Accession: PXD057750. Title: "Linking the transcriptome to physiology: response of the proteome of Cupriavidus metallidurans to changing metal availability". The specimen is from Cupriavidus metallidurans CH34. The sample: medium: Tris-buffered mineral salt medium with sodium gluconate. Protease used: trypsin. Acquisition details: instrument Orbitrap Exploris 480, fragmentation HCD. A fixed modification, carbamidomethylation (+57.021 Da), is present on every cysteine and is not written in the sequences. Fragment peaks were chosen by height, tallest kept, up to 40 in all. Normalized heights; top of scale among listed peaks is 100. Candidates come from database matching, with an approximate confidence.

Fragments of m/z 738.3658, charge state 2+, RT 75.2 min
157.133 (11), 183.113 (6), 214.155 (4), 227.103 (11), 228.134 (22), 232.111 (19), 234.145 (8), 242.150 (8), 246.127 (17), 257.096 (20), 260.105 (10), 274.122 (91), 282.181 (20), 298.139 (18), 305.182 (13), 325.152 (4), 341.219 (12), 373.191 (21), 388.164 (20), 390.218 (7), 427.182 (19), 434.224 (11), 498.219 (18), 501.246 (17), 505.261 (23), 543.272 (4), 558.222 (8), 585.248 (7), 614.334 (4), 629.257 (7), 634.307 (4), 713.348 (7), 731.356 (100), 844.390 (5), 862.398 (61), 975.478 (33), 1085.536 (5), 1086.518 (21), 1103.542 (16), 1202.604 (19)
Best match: LCVQIMPEAEASK (very high)
PTMs: only the fixed ones | Share of listed intensity explained: 89% | Backbone bonds with an ion: 10 of 12 | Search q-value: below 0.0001
Fragment matches: 214.155: int QI-CO, 227.103: int PE, 228.134: int VQ, 232.111: int CV-CO, 234.145: y2, 242.150: int QI, 246.127: a2, 260.105: int CV, 274.122: b2, 298.139: int PEA, 305.182: y3, 341.219: int VQI, 373.191: b3, 388.164: int CVQ, 427.182: int PEAE, 434.224: y4, 498.219: int PEAEA, 501.246: b4, 505.261: y5, 543.272: y10-H2O++, 585.248: int PEAEAS, 614.334: b5, 634.307: y6, 713.348: y7-H2O, 731.356: y7, 844.390: y8-H2O, 862.398: y8, 975.478: y9, 1085.536: y10-H2O, 1086.518: y10-NH3, 1103.542: y10, 1202.604: y11